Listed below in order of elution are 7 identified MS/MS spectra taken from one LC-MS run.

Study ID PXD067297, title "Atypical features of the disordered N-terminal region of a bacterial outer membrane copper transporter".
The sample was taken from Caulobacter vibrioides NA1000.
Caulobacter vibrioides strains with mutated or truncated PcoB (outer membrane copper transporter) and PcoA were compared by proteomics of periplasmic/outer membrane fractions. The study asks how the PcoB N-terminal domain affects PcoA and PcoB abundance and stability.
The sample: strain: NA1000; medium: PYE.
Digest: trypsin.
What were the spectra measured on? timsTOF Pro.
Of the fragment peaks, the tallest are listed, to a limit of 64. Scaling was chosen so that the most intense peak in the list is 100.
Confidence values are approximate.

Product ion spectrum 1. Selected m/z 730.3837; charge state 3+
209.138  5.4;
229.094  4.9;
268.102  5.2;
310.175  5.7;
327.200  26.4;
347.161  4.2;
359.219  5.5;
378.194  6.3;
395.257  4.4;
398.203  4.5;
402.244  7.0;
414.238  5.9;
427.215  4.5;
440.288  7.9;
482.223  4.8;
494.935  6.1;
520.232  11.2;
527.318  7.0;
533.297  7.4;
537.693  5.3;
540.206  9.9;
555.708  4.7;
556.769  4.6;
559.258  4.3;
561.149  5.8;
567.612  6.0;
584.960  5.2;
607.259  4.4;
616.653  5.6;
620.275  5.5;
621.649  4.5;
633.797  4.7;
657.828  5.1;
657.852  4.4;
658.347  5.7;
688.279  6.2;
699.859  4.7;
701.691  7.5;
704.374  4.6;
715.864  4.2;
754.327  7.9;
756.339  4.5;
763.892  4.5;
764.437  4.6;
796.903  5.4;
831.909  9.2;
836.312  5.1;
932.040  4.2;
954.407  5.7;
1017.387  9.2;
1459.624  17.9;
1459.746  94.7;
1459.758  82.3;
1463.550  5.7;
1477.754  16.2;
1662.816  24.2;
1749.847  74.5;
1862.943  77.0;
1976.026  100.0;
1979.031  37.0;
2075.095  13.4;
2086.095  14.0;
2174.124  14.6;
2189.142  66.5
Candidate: NVLLSANYSYGKDAYKGVAR
Match confidence: 90%
Elemental formula: C98H153N27O30
Annotation:
209.138  5.4 <n/a>;
229.094  4.9 <n/a>;
268.102  5.2 <n/a>;
310.175  5.7 <b3-NH3>;
327.200  26.4 <b3>;
347.161  4.2 <n/a>;
359.219  5.5 <n/a>;
378.194  6.3 <n/a>;
395.257  4.4 <n/a>;
398.203  4.5 <n/a>;
402.244  7.0 <y4>;
414.238  5.9 <n/a>;
427.215  4.5 <n/a>;
440.288  7.9 <b4>;
482.223  4.8 <n/a>;
494.935  6.1 <n/a>;
520.232  11.2 <n/a>;
527.318  7.0 <b5>;
533.297  7.4 <n/a>;
537.693  5.3 <n/a>;
540.206  9.9 <n/a>;
555.708  4.7 <n/a>;
556.769  4.6 <n/a>;
559.258  4.3 <n/a>;
561.149  5.8 <n/a>;
567.612  6.0 <n/a>;
584.960  5.2 <n/a>;
607.259  4.4 <n/a>;
616.653  5.6 <n/a>;
620.275  5.5 <n/a>;
621.649  4.5 <y17^3>;
633.797  4.7 <n/a>;
657.828  5.1 <n/a>;
657.852  4.4 <y12^2>;
658.347  5.7 <y12^2 iso1>;
688.279  6.2 <n/a>;
699.859  4.7 <n/a>;
701.691  7.5 <n/a>;
704.374  4.6 <n/a>;
715.864  4.2 <n/a>;
754.327  7.9 <n/a>;
756.339  4.5 <n/a>;
763.892  4.5 <n/a>;
764.437  4.6 <y7>;
796.903  5.4 <n/a>;
831.909  9.2 <y15^2>;
836.312  5.1 <n/a>;
932.040  4.2 <n/a>;
954.407  5.7 <n/a>;
1017.387  9.2 <n/a>;
1459.624  17.9 <n/a>;
1459.746  94.7 <y13-H2O>;
1459.758  82.3 <n/a>;
1463.550  5.7 <n/a>;
1477.754  16.2 <y13>;
1662.816  24.2 <y15>;
1749.847  74.5 <y16>;
1862.943  77.0 <y17>;
1976.026  100.0 <y18>;
1979.031  37.0 <n/a>;
2075.095  13.4 <y19>;
2086.095  14.0 <n/a>;
2174.124  14.6 <n/a>;
2189.142  66.5 <prec>

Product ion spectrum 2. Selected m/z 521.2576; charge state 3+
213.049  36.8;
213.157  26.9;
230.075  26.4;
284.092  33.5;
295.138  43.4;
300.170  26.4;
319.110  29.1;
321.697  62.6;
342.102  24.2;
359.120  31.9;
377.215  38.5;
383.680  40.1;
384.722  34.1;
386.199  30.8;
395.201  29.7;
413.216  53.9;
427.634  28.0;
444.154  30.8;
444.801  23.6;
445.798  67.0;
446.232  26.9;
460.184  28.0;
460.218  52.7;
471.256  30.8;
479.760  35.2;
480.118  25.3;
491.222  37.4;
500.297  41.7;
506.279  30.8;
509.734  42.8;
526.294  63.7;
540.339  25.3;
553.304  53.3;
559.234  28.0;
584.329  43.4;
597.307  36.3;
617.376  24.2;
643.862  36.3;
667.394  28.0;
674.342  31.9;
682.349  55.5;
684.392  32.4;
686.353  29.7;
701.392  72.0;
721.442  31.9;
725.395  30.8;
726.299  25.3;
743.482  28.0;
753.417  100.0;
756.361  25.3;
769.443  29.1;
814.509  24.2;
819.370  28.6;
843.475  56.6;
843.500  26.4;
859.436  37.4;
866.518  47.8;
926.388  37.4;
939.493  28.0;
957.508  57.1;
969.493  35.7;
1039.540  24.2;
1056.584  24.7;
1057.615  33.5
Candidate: FDNEVNGFLLHEK
Match confidence: 90%
Elemental formula: C71H104N18O22
Annotation:
213.049  36.8 <n/a>;
213.157  26.9 <n/a>;
230.075  26.4 <n/a>;
284.092  33.5 <n/a>;
295.138  43.4 <n/a>;
300.170  26.4 <n/a>;
319.110  29.1 <n/a>;
321.697  62.6 <n/a>;
342.102  24.2 <n/a>;
359.120  31.9 <n/a>;
377.215  38.5 <n/a>;
383.680  40.1 <n/a>;
384.722  34.1 <y6-H2O^2>;
386.199  30.8 <n/a>;
395.201  29.7 <y3-H2O>;
413.216  53.9 <y3>;
427.634  28.0 <n/a>;
444.154  30.8 <n/a>;
444.801  23.6 <n/a>;
445.798  67.0 <n/a>;
446.232  26.9 <n/a>;
460.184  28.0 <n/a>;
460.218  52.7 <n/a>;
471.256  30.8 <n/a>;
479.760  35.2 <n/a>;
480.118  25.3 <n/a>;
491.222  37.4 <n/a>;
500.297  41.7 <n/a>;
506.279  30.8 <n/a>;
509.734  42.8 <n/a>;
526.294  63.7 <y4>;
540.339  25.3 <n/a>;
553.304  53.3 <n/a>;
559.234  28.0 <n/a>;
584.329  43.4 <n/a>;
597.307  36.3 <n/a>;
617.376  24.2 <n/a>;
643.862  36.3 <n/a>;
667.394  28.0 <n/a>;
674.342  31.9 <n/a>;
682.349  55.5 <n/a>;
684.392  32.4 <n/a>;
686.353  29.7 <n/a>;
701.392  72.0 <n/a>;
721.442  31.9 <n/a>;
725.395  30.8 <n/a>;
726.299  25.3 <n/a>;
743.482  28.0 <n/a>;
753.417  100.0 <n/a>;
756.361  25.3 <n/a>;
769.443  29.1 <n/a>;
814.509  24.2 <n/a>;
819.370  28.6 <n/a>;
843.475  56.6 <y7>;
843.500  26.4 <n/a>;
859.436  37.4 <n/a>;
866.518  47.8 <n/a>;
926.388  37.4 <n/a>;
939.493  28.0 <y8-H2O>;
957.508  57.1 <y8>;
969.493  35.7 <n/a>;
1039.540  24.2 <y9-NH3>;
1056.584  24.7 <y9>;
1057.615  33.5 <n/a>

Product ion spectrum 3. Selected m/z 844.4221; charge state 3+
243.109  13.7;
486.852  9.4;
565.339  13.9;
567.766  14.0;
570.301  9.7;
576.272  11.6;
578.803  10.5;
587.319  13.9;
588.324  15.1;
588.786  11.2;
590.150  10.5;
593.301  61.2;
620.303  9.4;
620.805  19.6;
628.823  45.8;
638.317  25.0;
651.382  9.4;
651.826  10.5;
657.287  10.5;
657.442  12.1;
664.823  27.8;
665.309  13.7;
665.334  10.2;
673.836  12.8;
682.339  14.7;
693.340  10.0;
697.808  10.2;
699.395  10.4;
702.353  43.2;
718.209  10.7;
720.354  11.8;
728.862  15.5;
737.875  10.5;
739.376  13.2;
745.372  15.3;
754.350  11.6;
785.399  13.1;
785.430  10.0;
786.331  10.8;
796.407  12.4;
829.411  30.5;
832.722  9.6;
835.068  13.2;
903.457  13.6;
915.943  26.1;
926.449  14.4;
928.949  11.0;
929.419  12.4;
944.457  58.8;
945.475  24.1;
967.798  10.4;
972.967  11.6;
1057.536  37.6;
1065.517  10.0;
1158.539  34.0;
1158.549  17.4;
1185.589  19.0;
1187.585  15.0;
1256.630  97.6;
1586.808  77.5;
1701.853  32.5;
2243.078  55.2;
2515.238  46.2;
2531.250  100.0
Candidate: KNFDGLEVDGTVAQINQDGQLNR
Match confidence: 99%
Elemental formula: C106H171N33O39
Annotation:
243.109  13.7 <NQ internal>;
486.852  9.4 <n/a>;
565.339  13.9 <n/a>;
567.766  14.0 <n/a>;
570.301  9.7 <y5-NH3>;
576.272  11.6 <n/a>;
578.803  10.5 <n/a>;
587.319  13.9 <y5>;
588.324  15.1 <n/a>;
588.786  11.2 <b11^2>;
590.150  10.5 <n/a>;
593.301  61.2 <y10^2>;
620.303  9.4 <y11-NH3^2>;
620.805  19.6 <n/a>;
628.823  45.8 <y11^2>;
638.317  25.0 <b12^2>;
651.382  9.4 <n/a>;
651.826  10.5 <n/a>;
657.287  10.5 <n/a>;
657.442  12.1 <n/a>;
664.823  27.8 <b13-H2O^2>;
665.309  13.7 <b13-NH3^2>;
665.334  10.2 <n/a>;
673.836  12.8 <b13^2>;
682.339  14.7 <n/a>;
693.340  10.0 <n/a>;
697.808  10.2 <n/a>;
699.395  10.4 <n/a>;
702.353  43.2 <y6>;
718.209  10.7 <n/a>;
720.354  11.8 <y13-NH3^2>;
728.862  15.5 <b14-H2O^2>;
737.875  10.5 <b14^2>;
739.376  13.2 <n/a>;
745.372  15.3 <n/a>;
754.350  11.6 <n/a>;
785.399  13.1 <b15-H2O^2>;
785.430  10.0 <n/a>;
786.331  10.8 <n/a>;
796.407  12.4 <n/a>;
829.411  30.5 <n/a>;
832.722  9.6 <n/a>;
835.068  13.2 <n/a>;
903.457  13.6 <b8>;
915.943  26.1 <n/a>;
926.449  14.4 <y8-H2O>;
928.949  11.0 <y17^2>;
929.419  12.4 <n/a>;
944.457  58.8 <y8>;
945.475  24.1 <n/a>;
967.798  10.4 <n/a>;
972.967  11.6 <b18^2>;
1057.536  37.6 <y9>;
1065.517  10.0 <b20^2>;
1158.539  34.0 <b11-H2O>;
1158.549  17.4 <n/a>;
1185.589  19.0 <y10>;
1187.585  15.0 <n/a>;
1256.630  97.6 <y11>;
1586.808  77.5 <n/a>;
1701.853  32.5 <b16>;
2243.078  55.2 <b21>;
2515.238  46.2 <n/a>;
2531.250  100.0 <prec>

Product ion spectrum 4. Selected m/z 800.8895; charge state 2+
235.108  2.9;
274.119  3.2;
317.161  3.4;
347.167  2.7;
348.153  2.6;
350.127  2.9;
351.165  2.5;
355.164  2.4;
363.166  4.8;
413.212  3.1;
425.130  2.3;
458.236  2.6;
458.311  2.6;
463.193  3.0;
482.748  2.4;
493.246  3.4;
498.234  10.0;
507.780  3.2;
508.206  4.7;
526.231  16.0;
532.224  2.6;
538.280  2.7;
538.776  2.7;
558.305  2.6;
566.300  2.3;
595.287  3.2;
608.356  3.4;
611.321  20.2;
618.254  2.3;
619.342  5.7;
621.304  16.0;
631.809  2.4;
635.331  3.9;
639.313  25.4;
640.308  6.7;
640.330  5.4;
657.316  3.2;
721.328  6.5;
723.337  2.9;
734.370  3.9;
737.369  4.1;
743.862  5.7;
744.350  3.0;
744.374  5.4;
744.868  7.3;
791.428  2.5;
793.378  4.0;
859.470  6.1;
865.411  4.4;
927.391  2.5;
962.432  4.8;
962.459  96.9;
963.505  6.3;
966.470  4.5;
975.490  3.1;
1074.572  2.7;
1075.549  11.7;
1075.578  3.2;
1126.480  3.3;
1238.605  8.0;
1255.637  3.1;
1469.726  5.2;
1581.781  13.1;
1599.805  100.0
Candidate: FGSAYIPMDETLTR
Match confidence: 90%
Elemental formula: C71H109N17O23S
Annotation:
235.108  2.9 <n/a>;
274.119  3.2 <b3-H2O>;
317.161  3.4 <n/a>;
347.167  2.7 <n/a>;
348.153  2.6 <n/a>;
350.127  2.9 <n/a>;
351.165  2.5 <n/a>;
355.164  2.4 <n/a>;
363.166  4.8 <b4>;
413.212  3.1 <n/a>;
425.130  2.3 <n/a>;
458.236  2.6 <n/a>;
458.311  2.6 <n/a>;
463.193  3.0 <n/a>;
482.748  2.4 <n/a>;
493.246  3.4 <n/a>;
498.234  10.0 <a5>;
507.780  3.2 <n/a>;
508.206  4.7 <n/a>;
526.231  16.0 <b5>;
532.224  2.6 <n/a>;
538.280  2.7 <y9^2>;
538.776  2.7 <n/a>;
558.305  2.6 <n/a>;
566.300  2.3 <n/a>;
595.287  3.2 <n/a>;
608.356  3.4 <n/a>;
611.321  20.2 <a6>;
618.254  2.3 <n/a>;
619.342  5.7 <y5>;
621.304  16.0 <b6-H2O>;
631.809  2.4 <n/a>;
635.331  3.9 <n/a>;
639.313  25.4 <b6>;
640.308  6.7 <n/a>;
640.330  5.4 <n/a>;
657.316  3.2 <n/a>;
721.328  6.5 <n/a>;
723.337  2.9 <n/a>;
734.370  3.9 <y6>;
737.369  4.1 <n/a>;
743.862  5.7 <n/a>;
744.350  3.0 <n/a>;
744.374  5.4 <n/a>;
744.868  7.3 <n/a>;
791.428  2.5 <n/a>;
793.378  4.0 <n/a>;
859.470  6.1 <n/a>;
865.411  4.4 <y7>;
927.391  2.5 <n/a>;
962.432  4.8 <n/a>;
962.459  96.9 <y8>;
963.505  6.3 <n/a>;
966.470  4.5 <n/a>;
975.490  3.1 <n/a>;
1074.572  2.7 <n/a>;
1075.549  11.7 <y9>;
1075.578  3.2 <n/a>;
1126.480  3.3 <n/a>;
1238.605  8.0 <y10>;
1255.637  3.1 <n/a>;
1469.726  5.2 <n/a>;
1581.781  13.1 <n/a>;
1599.805  100.0 <n/a>

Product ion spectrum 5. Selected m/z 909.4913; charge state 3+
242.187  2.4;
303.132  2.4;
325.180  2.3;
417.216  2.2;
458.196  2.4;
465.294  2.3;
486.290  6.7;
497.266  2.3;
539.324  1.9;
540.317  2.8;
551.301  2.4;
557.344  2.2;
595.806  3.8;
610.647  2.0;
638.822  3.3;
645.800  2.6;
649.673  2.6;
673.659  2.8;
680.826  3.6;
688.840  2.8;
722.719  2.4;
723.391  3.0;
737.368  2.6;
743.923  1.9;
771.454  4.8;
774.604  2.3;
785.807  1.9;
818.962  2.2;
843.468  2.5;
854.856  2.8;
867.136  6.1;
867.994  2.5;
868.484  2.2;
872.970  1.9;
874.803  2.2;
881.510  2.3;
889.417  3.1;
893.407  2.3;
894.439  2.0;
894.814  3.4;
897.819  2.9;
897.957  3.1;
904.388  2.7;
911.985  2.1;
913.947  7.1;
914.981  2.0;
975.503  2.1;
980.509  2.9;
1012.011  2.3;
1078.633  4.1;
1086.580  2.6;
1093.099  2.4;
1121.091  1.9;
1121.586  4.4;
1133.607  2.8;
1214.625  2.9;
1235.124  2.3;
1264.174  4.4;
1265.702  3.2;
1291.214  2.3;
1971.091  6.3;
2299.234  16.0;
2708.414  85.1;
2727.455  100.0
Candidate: QAVENDVHVVGASSLAAGHLTLAPELK
Match confidence: 90%
Elemental formula: C119H196N34O39
Annotation:
242.187  2.4 <y2-H2O>;
303.132  2.4 <n/a>;
325.180  2.3 <n/a>;
417.216  2.2 <n/a>;
458.196  2.4 <n/a>;
465.294  2.3 <n/a>;
486.290  6.7 <y4>;
497.266  2.3 <n/a>;
539.324  1.9 <n/a>;
540.317  2.8 <n/a>;
551.301  2.4 <n/a>;
557.344  2.2 <n/a>;
595.806  3.8 <n/a>;
610.647  2.0 <n/a>;
638.822  3.3 <n/a>;
645.800  2.6 <n/a>;
649.673  2.6 <n/a>;
673.659  2.8 <n/a>;
680.826  3.6 <n/a>;
688.840  2.8 <n/a>;
722.719  2.4 <n/a>;
723.391  3.0 <n/a>;
737.368  2.6 <n/a>;
743.923  1.9 <n/a>;
771.454  4.8 <y7>;
774.604  2.3 <n/a>;
785.807  1.9 <n/a>;
818.962  2.2 <n/a>;
843.468  2.5 <n/a>;
854.856  2.8 <n/a>;
867.136  6.1 <n/a>;
867.994  2.5 <y18^2>;
868.484  2.2 <n/a>;
872.970  1.9 <n/a>;
874.803  2.2 <n/a>;
881.510  2.3 <n/a>;
889.417  3.1 <n/a>;
893.407  2.3 <b8>;
894.439  2.0 <n/a>;
894.814  3.4 <n/a>;
897.819  2.9 <n/a>;
897.957  3.1 <n/a>;
904.388  2.7 <n/a>;
911.985  2.1 <n/a>;
913.947  7.1 <n/a>;
914.981  2.0 <n/a>;
975.503  2.1 <n/a>;
980.509  2.9 <n/a>;
1012.011  2.3 <n/a>;
1078.633  4.1 <n/a>;
1086.580  2.6 <n/a>;
1093.099  2.4 <y22^2>;
1121.091  1.9 <b23^2>;
1121.586  4.4 <b23^2 iso1>;
1133.607  2.8 <n/a>;
1214.625  2.9 <n/a>;
1235.124  2.3 <n/a>;
1264.174  4.4 <y25^2>;
1265.702  3.2 <n/a>;
1291.214  2.3 <n/a>;
1971.091  6.3 <y20>;
2299.234  16.0 <y23>;
2708.414  85.1 <n/a>;
2727.455  100.0 <n/a>

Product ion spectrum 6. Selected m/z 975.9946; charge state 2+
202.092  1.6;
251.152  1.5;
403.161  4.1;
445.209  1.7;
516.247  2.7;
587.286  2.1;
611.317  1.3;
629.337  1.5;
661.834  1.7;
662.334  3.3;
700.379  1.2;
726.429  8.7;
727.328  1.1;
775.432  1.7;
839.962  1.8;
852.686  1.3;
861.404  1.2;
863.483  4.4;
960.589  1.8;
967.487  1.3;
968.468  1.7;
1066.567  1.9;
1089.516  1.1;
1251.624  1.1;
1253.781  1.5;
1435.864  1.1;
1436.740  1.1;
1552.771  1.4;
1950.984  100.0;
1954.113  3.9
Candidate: AMAEIIAC[Carbamidomethyl]DIHPLNNLR
Match confidence: 90%
Elemental formula: C83H139N25O25S2
Annotation:
202.092  1.6 <n/a>;
251.152  1.5 <n/a>;
403.161  4.1 <b4>;
445.209  1.7 <n/a>;
516.247  2.7 <b5>;
587.286  2.1 <n/a>;
611.317  1.3 <b6-H2O>;
629.337  1.5 <b6>;
661.834  1.7 <y11^2>;
662.334  3.3 <n/a>;
700.379  1.2 <b7>;
726.429  8.7 <y6>;
727.328  1.1 <n/a>;
775.432  1.7 <n/a>;
839.962  1.8 <n/a>;
852.686  1.3 <n/a>;
861.404  1.2 <n/a>;
863.483  4.4 <y7>;
960.589  1.8 <n/a>;
967.487  1.3 <prec-NH3^2>;
968.468  1.7 <n/a>;
1066.567  1.9 <n/a>;
1089.516  1.1 <n/a>;
1251.624  1.1 <y10>;
1253.781  1.5 <n/a>;
1435.864  1.1 <n/a>;
1436.740  1.1 <n/a>;
1552.771  1.4 <n/a>;
1950.984  100.0 <prec>;
1954.113  3.9 <n/a>

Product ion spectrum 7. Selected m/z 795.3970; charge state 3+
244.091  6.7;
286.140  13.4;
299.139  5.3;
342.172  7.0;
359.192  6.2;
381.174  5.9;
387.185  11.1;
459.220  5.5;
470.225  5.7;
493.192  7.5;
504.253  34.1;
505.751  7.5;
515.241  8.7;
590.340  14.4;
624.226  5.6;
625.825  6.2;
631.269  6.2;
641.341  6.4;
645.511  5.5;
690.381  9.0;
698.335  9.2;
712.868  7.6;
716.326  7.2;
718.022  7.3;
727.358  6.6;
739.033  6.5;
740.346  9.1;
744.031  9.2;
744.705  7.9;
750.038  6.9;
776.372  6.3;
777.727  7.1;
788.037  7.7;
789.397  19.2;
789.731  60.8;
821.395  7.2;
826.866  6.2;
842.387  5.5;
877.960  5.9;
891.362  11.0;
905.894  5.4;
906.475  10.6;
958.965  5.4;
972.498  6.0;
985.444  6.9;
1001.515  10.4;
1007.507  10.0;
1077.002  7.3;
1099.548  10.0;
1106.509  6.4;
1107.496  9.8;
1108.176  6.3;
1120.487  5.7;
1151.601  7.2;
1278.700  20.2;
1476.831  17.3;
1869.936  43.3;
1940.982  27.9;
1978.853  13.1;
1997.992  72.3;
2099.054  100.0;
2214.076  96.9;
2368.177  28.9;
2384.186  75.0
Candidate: GLDTGADDYVVKPFSMVELTAR
Match confidence: 90%
Elemental formula: C105H166N26O35S
Annotation:
244.091  6.7 <GAD internal>;
286.140  13.4 <b3>;
299.139  5.3 <n/a>;
342.172  7.0 <n/a>;
359.192  6.2 <a4>;
381.174  5.9 <n/a>;
387.185  11.1 <b4>;
459.220  5.5 <n/a>;
470.225  5.7 <n/a>;
493.192  7.5 <DDYV internal>;
504.253  34.1 <n/a>;
505.751  7.5 <n/a>;
515.241  8.7 <b6>;
590.340  14.4 <n/a>;
624.226  5.6 <n/a>;
625.825  6.2 <n/a>;
631.269  6.2 <n/a>;
641.341  6.4 <n/a>;
645.511  5.5 <n/a>;
690.381  9.0 <n/a>;
698.335  9.2 <n/a>;
712.868  7.6 <n/a>;
716.326  7.2 <n/a>;
718.022  7.3 <n/a>;
727.358  6.6 <n/a>;
739.033  6.5 <n/a>;
740.346  9.1 <n/a>;
744.031  9.2 <n/a>;
744.705  7.9 <n/a>;
750.038  6.9 <n/a>;
776.372  6.3 <n/a>;
777.727  7.1 <n/a>;
788.037  7.7 <n/a>;
789.397  19.2 <prec-H2O^3>;
789.731  60.8 <prec-NH3^3>;
821.395  7.2 <n/a>;
826.866  6.2 <n/a>;
842.387  5.5 <n/a>;
877.960  5.9 <y15^2>;
891.362  11.0 <n/a>;
905.894  5.4 <n/a>;
906.475  10.6 <y8>;
958.965  5.4 <n/a>;
972.498  6.0 <n/a>;
985.444  6.9 <n/a>;
1001.515  10.4 <n/a>;
1007.507  10.0 <n/a>;
1077.002  7.3 <n/a>;
1099.548  10.0 <n/a>;
1106.509  6.4 <b11>;
1107.496  9.8 <n/a>;
1108.176  6.3 <n/a>;
1120.487  5.7 <n/a>;
1151.601  7.2 <n/a>;
1278.700  20.2 <y11>;
1476.831  17.3 <y13>;
1869.936  43.3 <y16>;
1940.982  27.9 <y17>;
1978.853  13.1 <n/a>;
1997.992  72.3 <y18>;
2099.054  100.0 <y19>;
2214.076  96.9 <y20>;
2368.177  28.9 <n/a>;
2384.186  75.0 <prec>